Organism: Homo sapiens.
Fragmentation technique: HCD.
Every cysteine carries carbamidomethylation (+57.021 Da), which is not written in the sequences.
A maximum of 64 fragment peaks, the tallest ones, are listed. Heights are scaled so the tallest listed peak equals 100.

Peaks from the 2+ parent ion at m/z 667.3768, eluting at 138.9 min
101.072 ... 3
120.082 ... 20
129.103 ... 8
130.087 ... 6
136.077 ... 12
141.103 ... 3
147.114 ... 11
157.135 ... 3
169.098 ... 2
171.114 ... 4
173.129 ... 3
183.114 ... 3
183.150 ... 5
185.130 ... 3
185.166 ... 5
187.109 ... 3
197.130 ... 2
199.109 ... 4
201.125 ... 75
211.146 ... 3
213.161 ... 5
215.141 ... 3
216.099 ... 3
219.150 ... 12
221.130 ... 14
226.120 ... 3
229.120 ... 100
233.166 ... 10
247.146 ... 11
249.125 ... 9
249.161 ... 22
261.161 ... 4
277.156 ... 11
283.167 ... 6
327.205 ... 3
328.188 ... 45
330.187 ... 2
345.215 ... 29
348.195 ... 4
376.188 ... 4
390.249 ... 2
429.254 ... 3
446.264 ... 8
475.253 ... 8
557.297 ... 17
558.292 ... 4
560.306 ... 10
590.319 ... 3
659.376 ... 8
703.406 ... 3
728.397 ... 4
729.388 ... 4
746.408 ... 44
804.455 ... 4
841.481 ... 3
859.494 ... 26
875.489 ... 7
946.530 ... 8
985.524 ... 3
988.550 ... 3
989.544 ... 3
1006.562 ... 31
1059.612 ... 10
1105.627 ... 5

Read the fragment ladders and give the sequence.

Precursor: m/z 667.3768; charge: 2+; neutral mass: 1332.739 Da.

y series, read from the C-terminus, beginning at water plus a proton (19.018):
y1 147.114: +128.096 = K
y3 345.215: +198.101 = a gap consistent with P + T
y4 446.264: +101.049 = T
y5 560.306: +114.042 = N
y6 659.376: +99.070 = V
y7 746.408: +87.032 = S
y8 859.494: +113.086 = L/I
y9 1006.562: +147.068 = F
y10 1105.627: +99.065 = V
Mass difference, last y ion to MH+: 228.12 = a gap consistent with D + L/I, or E + V

The b-ion series, read from the N-terminus, with a start of 1.007 (one proton):
b2 229.120: +228.113 = a gap consistent with D + L/I, or E + V, or M + P
b3 328.188: +99.068 = V
b4 475.253: +147.065 = F
b? 989.544: +514.291 = an open gap
Interval from the last b ion to the full peptide (MH+ less H2O): 326.19 = an open gap

Partial sequence: [228.113 Da]VFLSVNT[198.101 Da]K. Read L as L or I.

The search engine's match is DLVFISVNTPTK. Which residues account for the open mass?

228.113: DL, 228.111 by calculation
198.101: PT, 198.100 by calculation
Calculated mass 1332.729 Da; observed 1332.739 Da.

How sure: 0.99
Matched peaks: immonium F = 120.082; y(1)-H2O = 129.103; y(1)-NH3 = 130.087; y(1) = 147.114; int SV-H2O = 169.098; int TP-CO = 171.114; int LV-CO = 185.166; int SV = 187.109; int TP = 199.109; a(2) = 201.125; int LV = 213.161; int NT = 216.099; int VF-CO = 219.150; b(2) = 229.120; int FI-CO = 233.166; int VF = 247.146; int FI = 261.161; y(3)-H2O = 327.205; b(3) = 328.188; y(3) = 345.215; int FIS = 348.195; y(4) = 446.264; b(4) = 475.253; y(5) = 560.306; y(6) = 659.376; y(7)-H2O = 728.397; y(7)-NH3 = 729.388; y(7) = 746.408; y(8)-H2O = 841.481; y(8) = 859.494; y(9)-H2O = 988.550; b(9) = 989.544; y(9) = 1006.562; y(10) = 1105.627